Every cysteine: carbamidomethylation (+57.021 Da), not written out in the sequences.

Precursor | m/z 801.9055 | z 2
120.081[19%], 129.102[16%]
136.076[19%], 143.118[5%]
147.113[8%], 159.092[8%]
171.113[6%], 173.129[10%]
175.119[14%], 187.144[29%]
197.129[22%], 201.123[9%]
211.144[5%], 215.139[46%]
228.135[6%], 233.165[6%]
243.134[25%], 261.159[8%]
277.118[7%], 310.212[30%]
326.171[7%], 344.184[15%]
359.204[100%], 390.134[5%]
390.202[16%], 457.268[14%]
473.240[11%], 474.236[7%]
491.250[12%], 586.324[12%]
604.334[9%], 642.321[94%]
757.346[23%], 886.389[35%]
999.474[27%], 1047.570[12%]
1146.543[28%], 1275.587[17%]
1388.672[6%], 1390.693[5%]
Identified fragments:
- 359.20: y3
- 642.32: y6
- 215.14: b2
- 886.39: y8
- 310.21: b3-H2O
- 187.14: a2
- 1146.54: y10
- 999.47: y9
- 243.13: internal IE
- 757.35: y7
- 197.13: b2-H2O
- 120.08: immonium F
- 1275.59: y11
- 390.20: internal IEF
- 344.18: internal TIE
- 175.12: y1
- 457.27: b4
- 586.32: b5-H2O
- 491.25: internal TIEF
- 604.33: b5
- 261.16: internal FL
- 277.12: internal EF
- 326.17: internal TIE-H2O
- 233.17: internal FL-CO
- 1388.67: y12
Putative IDs:
#1 ITIEFLEDPADPSR [99%]
Modifications: none
Matched intensity: 82%
Backbone bonds with an ion: 9 of 13
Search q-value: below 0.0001
Source protein: Uncharacterized protein (Esi_0179_0035, D7FND7)
Residues: 190-203
Species: Ectocarpus siliculosus
Observed mass: 1601.796 Da
Stretches of unproven order: I1-T2, P9-D11, P12-S13

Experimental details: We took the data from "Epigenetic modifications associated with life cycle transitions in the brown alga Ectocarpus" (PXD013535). The specimen is from Ectocarpus siliculosus. Recorded for this sample: strain: Ec32; material: histones from isolated nuclei; extract: acid-extracted histones, SDS-PAGE gel band, protease digest. Digestion: trypsin. These are HCD spectra acquired on Q Exactive HF-X.